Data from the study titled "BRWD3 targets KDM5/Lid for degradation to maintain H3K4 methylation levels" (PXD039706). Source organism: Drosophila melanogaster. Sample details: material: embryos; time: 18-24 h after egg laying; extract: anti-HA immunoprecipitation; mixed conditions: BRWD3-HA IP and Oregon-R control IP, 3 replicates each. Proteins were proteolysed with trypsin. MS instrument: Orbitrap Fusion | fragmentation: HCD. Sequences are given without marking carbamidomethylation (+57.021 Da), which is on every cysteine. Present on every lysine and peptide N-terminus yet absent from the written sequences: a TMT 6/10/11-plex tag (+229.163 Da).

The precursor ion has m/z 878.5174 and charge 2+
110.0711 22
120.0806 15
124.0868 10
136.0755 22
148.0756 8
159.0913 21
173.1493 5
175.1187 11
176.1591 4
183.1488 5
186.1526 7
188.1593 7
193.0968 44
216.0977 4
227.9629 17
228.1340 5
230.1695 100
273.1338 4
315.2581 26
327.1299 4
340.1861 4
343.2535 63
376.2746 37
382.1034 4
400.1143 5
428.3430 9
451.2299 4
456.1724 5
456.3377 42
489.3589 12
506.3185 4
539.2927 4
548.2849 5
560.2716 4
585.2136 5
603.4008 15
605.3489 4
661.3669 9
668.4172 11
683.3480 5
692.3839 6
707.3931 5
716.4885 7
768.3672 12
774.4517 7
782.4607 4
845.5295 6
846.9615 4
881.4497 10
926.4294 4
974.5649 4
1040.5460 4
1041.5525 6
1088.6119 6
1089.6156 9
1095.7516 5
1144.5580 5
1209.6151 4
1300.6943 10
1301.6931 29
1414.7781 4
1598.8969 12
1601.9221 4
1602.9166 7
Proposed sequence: LLPDNEEINLK
Chance of being right: 99%
Mods: only the fixed ones; Monoisotopic mass: 1755.0184 Da; Precursor mass error: +1.1 ppm; Share of listed intensity explained: 49%; Bond coverage: 9 of 10; Species: Drosophila melanogaster; Order not shown by the fragments: P3-D4
Assignments: 230.1695 (cleaved tag) | 315.2581 (a1) | 327.1299 (PDN internal) | 343.2535 (b1) | 376.2746 (y1) | 428.3430 (a2) | 456.1724 (PDNE internal) | 456.3377 (b2) | 489.3589 (y2) | 585.2136 (PDNEE internal) | 603.4008 (y3) | 668.4172 (b4) | 707.3931 (y10^2+) | 716.4885 (y4) | 782.4607 (b5) | 845.5295 (y5) | 974.5649 (y6) | 1040.5460 (b7) | 1088.6119 (y7) | 1300.6943 (y9)